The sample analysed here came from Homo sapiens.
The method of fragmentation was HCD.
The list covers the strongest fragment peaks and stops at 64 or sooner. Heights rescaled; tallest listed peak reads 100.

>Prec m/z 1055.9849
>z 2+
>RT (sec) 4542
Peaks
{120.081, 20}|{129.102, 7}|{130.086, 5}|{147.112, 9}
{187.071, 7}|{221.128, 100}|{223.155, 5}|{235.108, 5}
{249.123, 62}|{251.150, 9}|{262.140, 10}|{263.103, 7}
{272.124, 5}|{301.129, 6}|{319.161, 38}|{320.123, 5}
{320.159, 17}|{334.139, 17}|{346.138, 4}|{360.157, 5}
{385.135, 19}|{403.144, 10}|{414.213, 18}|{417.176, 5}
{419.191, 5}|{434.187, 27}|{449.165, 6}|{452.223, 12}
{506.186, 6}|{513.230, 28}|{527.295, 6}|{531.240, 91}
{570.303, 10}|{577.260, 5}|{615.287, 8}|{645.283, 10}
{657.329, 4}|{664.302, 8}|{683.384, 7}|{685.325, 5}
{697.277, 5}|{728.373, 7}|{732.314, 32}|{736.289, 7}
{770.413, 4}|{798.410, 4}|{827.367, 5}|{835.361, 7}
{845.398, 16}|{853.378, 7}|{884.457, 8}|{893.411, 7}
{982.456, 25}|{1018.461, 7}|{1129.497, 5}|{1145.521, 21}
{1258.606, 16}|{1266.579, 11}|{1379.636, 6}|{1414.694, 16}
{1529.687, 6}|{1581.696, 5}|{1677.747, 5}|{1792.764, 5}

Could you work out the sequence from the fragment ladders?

The precursor appears at m/z 1055.9849 with charge 2+; its neutral mass is 2109.955 Da.

y series, read from the C-terminus, starting from water plus a proton (19.018):
y1 147.112: +128.094 = K
y2 262.140: +115.028 = D
y3 319.161: +57.021 = G
y4 434.187: +115.026 = perhaps D
y5 531.240: +97.053 = P
y6 645.283: +114.043 = N
y7 732.314: +87.031 = S
y8 845.398: +113.084 = L/I
y9 982.456: +137.058 = H
y10 1145.521: +163.065 = Y
y11 1258.606: +113.085 = L/I
y 1414.694: +156.088 = a gap (could be R, or G + V, in either order)
From the end of the y ladder to the whole peptide (MH+): 696.27 = an open gap

Stepping through the b ions from the N-terminus, beginning from a proton (1.007):
b2 249.123: +248.116 = a gap (could be F + T, in either order)
b3 320.159: +71.036 = A
b 697.277: +377.118 = an open gap
b 853.378: +156.101 = a gap (could be R, or G + V, in either order)
b 1266.579: +413.201 = an open gap

Putting the steps together: (248.116 Da)A(377.118 Da)(156.101 Da)LYHLSNP(115.026 Da)GDK. This is not a full sequence. Leu and Ile weigh the same, so both are written L.

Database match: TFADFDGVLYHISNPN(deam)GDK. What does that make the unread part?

The gap of 248.116 is TF, calculated 248.116.
The gap of 377.118 is DFD, calculated 377.122.
The gap of 156.101 is GV, calculated 156.090.
The gap of 115.026 is N(deam), calculated 115.027.
Whole peptide: calculated 2109.964 Da, measured 2109.955.

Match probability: 99%
Peak identities: 147.112 -> y1, 262.140 -> y2, 319.161 -> y3, 434.187 -> y4, 531.240 -> y5, 645.283 -> y6, 732.314 -> y7, 845.398 -> y8, 982.456 -> y9, 1145.521 -> y10, 1258.606 -> y11, 1414.694 -> y13, 249.123 -> b2, 320.159 -> b3, 697.277 -> b6, 853.378 -> b8, 1266.579 -> b11, 129.102 -> y1-H2O, 130.086 -> y1-NH3, 513.230 -> y5-H2O, 417.176 -> b4-H2O, 736.289 -> b7-H2O, 835.361 -> b8-H2O, 221.128 -> a2, 187.071 -> int. AD, 223.155 -> int. HI-CO, 235.108 -> int. DF-CO, 251.150 -> int. HI, 263.103 -> int. DF, 272.124 -> int. DGV, 301.129 -> int. YH, 320.123 -> int. FDG, 334.139 -> int. FAD, 385.135 -> int. PN(deam)GD, 414.213 -> int. LYH, 419.191 -> int. FDGV, 449.165 -> int. ADFD, 452.223 -> int. HISN, 527.295 -> int. LYHI, 120.081 -> Imm-F